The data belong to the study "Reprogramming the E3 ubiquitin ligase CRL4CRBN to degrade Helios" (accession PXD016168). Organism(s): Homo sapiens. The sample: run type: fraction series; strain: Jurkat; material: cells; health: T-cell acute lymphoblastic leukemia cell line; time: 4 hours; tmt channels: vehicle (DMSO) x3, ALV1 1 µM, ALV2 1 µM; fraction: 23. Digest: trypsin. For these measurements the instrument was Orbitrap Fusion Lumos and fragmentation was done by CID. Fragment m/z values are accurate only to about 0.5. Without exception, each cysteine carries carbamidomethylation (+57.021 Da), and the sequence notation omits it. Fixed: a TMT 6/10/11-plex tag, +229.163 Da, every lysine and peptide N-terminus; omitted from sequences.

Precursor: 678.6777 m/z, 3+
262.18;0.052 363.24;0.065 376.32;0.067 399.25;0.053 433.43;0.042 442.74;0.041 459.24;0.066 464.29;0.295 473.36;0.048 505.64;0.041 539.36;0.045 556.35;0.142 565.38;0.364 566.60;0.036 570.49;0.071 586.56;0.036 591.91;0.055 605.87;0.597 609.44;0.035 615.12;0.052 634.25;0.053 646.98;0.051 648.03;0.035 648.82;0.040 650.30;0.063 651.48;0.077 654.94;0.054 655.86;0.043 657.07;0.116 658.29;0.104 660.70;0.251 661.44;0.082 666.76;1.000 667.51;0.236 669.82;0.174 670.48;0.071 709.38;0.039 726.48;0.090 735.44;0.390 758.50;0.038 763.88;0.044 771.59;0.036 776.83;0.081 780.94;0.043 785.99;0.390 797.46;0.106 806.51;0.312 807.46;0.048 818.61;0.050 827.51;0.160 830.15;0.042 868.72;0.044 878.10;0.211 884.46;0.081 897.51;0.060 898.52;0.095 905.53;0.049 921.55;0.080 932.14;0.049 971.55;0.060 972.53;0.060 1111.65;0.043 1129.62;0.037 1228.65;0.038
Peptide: CM(+15.99)LFSSGTVQLTTTSR - 99%
Explained intensity: 53%
Bond coverage: 10 of 15
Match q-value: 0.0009
Protein: PHD finger protein 6 (PHF6, Q8IWS0)
Protein positions: 242-257
Taxon: Homo sapiens
Neutral mass: 2033.011 Da
Stretches of unproven order: C1-L3, G7-T8, Q10-L11, S15-R16
Ion assignments: 262.18: y2+ | 363.24: y3+ | 464.29: y4+ | 565.38: y5+ | 806.51: y7+ | 905.53: y8+ | 650.30: b3+ | 797.46: b4+ | 884.46: b5+ | 971.55: b6+ | 1129.62: b8+ | 1228.65: b9+ | 735.44: b11++ | 785.99: b12++ | 661.44: y6-NH3+ | 556.35: b8-H2O++ | 605.87: b9-H2O++ | 669.82: b10-H2O++ | 726.48: b11-H2O++ | 776.83: b12-H2O++ | 827.51: b13-H2O++ | 878.10: b14-H2O++ | 921.55: b15-H2O++ | 807.46: y7+ iso1